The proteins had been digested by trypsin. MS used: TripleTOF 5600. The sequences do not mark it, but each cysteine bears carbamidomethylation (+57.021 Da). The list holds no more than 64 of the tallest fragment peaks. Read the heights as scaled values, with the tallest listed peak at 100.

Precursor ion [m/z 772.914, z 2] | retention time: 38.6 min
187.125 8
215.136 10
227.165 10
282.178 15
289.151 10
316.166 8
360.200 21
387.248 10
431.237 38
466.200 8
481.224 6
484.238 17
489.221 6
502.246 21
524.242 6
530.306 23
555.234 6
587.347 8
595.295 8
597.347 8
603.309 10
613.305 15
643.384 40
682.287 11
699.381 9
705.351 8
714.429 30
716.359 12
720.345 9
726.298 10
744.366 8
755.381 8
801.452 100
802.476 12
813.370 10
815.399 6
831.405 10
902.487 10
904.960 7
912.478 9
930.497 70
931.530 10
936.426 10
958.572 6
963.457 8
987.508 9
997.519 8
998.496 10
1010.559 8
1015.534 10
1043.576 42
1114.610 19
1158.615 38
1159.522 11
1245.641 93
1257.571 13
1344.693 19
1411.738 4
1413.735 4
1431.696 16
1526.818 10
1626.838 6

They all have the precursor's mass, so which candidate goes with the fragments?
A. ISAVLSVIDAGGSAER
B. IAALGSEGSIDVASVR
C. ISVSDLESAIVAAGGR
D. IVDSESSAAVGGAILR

It is C, ISVSDLESAIVAAGGR. Count the b and y ions that match: 3 for A, 3 for B, 19 for C and 2 for D.

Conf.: firm, 99%
Labelled peaks:
* 282.178 = b3-H2O
* 289.151 = y3
* 360.200 = y4
* 431.237 = y5
* 484.238 = b5-H2O
* 502.246 = b5
* 530.306 = y6
* 597.347 = b6-H2O
* 643.384 = y7
* 714.429 = y8
* 716.359 = y15²⁺
* 744.366 = b7
* 801.452 = y9
* 813.370 = b8-H2O
* 831.405 = b8
* 912.478 = y10-H2O
* 930.497 = y10
* 997.519 = b10-H2O
* 1015.534 = b10
* 1043.576 = y11
* 1114.610 = b11
* 1158.615 = y12
* 1245.641 = y13
* 1344.693 = y14
* 1413.735 = y15-H2O
* 1431.696 = y15